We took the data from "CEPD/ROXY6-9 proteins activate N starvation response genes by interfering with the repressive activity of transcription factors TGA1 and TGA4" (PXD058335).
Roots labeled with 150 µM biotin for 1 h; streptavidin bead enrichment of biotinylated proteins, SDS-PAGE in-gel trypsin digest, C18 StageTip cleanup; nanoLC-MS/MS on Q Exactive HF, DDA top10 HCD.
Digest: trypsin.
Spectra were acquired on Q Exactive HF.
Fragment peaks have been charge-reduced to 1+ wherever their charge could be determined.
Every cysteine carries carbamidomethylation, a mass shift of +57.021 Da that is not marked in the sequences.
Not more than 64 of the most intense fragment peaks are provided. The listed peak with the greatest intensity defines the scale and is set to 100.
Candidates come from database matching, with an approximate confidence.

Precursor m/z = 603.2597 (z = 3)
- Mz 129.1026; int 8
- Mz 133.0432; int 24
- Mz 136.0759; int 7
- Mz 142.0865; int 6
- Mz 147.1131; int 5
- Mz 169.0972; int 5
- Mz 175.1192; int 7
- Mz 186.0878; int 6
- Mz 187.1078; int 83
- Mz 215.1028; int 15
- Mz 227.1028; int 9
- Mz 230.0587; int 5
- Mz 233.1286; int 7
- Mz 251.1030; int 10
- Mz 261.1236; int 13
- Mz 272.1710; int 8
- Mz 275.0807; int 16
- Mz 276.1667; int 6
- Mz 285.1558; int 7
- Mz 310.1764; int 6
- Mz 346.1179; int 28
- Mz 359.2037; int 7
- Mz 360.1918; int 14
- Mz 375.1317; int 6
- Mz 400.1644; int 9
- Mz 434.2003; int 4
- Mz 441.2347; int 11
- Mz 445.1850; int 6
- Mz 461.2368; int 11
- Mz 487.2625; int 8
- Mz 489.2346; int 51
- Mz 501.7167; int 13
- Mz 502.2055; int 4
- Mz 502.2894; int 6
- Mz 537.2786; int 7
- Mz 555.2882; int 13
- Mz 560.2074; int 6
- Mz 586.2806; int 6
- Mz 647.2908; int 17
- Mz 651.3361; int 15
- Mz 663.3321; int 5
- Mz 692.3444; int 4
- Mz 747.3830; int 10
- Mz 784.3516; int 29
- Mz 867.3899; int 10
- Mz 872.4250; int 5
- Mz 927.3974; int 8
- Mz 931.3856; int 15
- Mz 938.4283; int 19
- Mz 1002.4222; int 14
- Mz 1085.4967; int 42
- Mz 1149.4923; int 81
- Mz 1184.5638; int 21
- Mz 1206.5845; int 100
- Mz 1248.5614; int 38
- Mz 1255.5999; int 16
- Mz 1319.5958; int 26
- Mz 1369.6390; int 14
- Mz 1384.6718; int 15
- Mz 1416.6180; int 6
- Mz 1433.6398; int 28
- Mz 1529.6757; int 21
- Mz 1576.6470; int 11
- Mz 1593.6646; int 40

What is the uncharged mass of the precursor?
Using (m/z − 1.00728) × 3, the mass is 1806.757 Da.

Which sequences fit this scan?
DVCNAVFAM[Oxidation]HCQSPR 0.99

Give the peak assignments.
  187.1078 a2
  1149.4923 y9
  1085.4967 y9-CH4SO
  1593.6646 y13
  1248.5614 y10
  784.3516 y6
  1433.6398 y12
  346.1179 internal-CNA
  1319.5958 y11
  133.0432 immonium C(cam)
  1529.6757 y13-CH4SO
  1184.5638 y10-CH4SO
  938.4283 y8-CH4SO
  647.2908 y5
  275.0807 internal-CN
  1255.5999 y11-CH4SO
  931.3856 y7
  215.1028 b2
  1369.6390 y12-CH4SO
  1002.4222 y8
  501.7167 y8++
  1576.6470 y13-NH3
  867.3899 y7-CH4SO
  272.1710 y2
  487.2625 y4
  175.1192 y1
  285.1558 internal-NAV
  359.2037 y3
  186.0878 internal-NA
  375.1317 b3
  445.1850 internal-VCNA
  1416.6180 y12-NH3
  560.2074 b5

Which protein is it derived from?
non-specific serine/threonine protein kinase (C24_LOCUS9561, A0A5S9X3M0), residues 151 to 165; number of other genes with the same peptide: 2.

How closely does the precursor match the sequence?
The mass error is -1.5 ppm, as the calculated m/z is 603.2606.